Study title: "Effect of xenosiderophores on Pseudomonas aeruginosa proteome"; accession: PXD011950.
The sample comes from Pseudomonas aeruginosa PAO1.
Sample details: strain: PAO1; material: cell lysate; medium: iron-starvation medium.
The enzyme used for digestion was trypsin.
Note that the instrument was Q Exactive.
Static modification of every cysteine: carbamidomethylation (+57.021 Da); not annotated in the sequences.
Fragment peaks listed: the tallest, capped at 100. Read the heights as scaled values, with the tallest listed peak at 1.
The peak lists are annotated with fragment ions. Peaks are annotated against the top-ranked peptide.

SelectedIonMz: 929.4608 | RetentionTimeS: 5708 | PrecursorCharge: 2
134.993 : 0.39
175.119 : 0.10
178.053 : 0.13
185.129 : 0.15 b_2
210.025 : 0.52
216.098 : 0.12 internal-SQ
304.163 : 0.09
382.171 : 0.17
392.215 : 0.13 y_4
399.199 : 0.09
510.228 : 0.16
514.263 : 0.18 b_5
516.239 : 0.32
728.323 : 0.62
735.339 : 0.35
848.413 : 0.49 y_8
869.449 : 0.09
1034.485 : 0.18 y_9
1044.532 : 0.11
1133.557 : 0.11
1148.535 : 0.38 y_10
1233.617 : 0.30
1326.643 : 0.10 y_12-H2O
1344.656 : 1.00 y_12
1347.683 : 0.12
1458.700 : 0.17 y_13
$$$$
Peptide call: IASQNPVNWLNNDGSTK [99%]
Formula: C79H124N24O28
Monoisotopic mass: 1856.9017 Da
Mass error: +2.9 ppm
Explained intensity: 44%
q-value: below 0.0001
From protein: Type IV pilus biogenesis factor PilY1 (pilY1, Q9HVM8)
Protein's organism: Pseudomonas aeruginosa